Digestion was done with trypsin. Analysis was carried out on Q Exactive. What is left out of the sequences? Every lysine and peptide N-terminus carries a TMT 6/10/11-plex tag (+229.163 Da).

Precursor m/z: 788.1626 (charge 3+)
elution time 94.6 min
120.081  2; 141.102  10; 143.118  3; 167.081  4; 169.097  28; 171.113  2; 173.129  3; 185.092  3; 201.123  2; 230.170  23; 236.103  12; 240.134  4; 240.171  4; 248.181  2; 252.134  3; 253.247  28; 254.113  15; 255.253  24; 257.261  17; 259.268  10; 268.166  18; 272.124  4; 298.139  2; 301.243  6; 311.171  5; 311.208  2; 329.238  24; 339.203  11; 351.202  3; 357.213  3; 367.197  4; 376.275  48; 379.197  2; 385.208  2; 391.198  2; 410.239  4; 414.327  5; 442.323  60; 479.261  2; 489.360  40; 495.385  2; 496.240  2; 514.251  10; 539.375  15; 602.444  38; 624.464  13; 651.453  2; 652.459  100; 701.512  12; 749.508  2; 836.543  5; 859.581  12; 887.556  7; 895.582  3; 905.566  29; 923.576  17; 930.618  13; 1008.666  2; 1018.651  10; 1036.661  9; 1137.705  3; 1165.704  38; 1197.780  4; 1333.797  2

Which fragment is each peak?
- 376.28: y1 +K
- 489.36: y2 +L
- 602.44: y3 +L
- 701.51: y4 +V
- 859.58: y6 +AS
- 930.62: y7 +A
- 1197.78: y10 +PAV
- 329.24: b1 +V
- 442.32: b2 +I
- 539.38: b3 +P
- 652.46: b4 +I
- 749.51: b5 +P
- 836.54: b6 +S
- 923.58: b7 +S
- 1036.66: b8 +I
- 1165.70: b9 +E
- 1333.80: b11 +PA
- 905.57: b7-H2O
- 1018.65: b8-H2O
- 301.24: a1
- 414.33: a2
- 624.46: a4
- 895.58: a7
- 1008.67: a8
- 1137.71: a9
- 141.10: int(PA-CO)
- 143.12: int(AV-CO)
- 167.08: int(PS-H2O)
- 169.10: int(PA)
- 171.11: int(AV)
- 173.13: int(SI-CO)
- 185.09: int(PS)
- 201.12: int(SI)
- 254.11: int(PSS-H2O)
- 268.17: int(PAV)
- 272.12: int(PSS)
- 298.14: int(EPA)
- 339.20: int(PAVA)
- 385.21: int(IPSS)
- 410.24: int(PAVAA)
- 514.25: int(PSSIE)
- 230.17: whole tag

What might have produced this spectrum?
1) VIPIPSSIEPAVAASVLLK: confident

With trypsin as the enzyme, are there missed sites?
Missed cleavages: none.

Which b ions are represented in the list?
b1, b2, b3, b4, b5, b6, b7, b8, b9 and b11.

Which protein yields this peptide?
Probable quinone oxidoreductase (KIW84_076259, A0A9D4VXP2, Pisum sativum), residues 156 to 174.